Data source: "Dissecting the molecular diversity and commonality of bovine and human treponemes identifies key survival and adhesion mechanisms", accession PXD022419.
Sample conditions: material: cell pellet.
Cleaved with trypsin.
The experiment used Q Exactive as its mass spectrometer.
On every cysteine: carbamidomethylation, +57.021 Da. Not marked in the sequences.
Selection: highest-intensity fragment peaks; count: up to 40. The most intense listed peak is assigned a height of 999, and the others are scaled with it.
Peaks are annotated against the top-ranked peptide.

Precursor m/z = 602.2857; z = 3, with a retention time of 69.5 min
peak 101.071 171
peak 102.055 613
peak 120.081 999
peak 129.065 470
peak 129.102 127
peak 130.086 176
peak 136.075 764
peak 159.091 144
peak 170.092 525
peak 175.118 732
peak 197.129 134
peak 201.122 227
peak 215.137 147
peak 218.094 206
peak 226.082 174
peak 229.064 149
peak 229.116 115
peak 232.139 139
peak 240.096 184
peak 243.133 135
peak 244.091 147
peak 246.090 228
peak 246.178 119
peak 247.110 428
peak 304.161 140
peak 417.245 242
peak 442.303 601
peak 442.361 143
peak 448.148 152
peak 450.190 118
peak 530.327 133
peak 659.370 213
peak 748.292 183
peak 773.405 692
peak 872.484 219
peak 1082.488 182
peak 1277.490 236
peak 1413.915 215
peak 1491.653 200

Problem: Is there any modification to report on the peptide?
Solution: None to report.

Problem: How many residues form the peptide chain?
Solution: 15 residues in total.

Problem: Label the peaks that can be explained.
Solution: 175.118 y1+, 304.161 y2+, 417.245 y3+, 530.327 y4+, 659.370 y5+, 773.405 y6+, 872.484 y7+, 246.090 b2+, 448.148 b4+, 229.064 b2-NH3+, 218.094 a2+, 101.071 imm. Q, 102.055 imm. E

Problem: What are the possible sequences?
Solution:
1) NMSDLDEQVNEILER [near certain]

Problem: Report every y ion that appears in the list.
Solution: y1, y2, y3, y4, y5, y6 and y7.

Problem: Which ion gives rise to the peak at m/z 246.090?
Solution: mz=246.090; ion=b2+; description=the first 2 residues (NM), charge 1+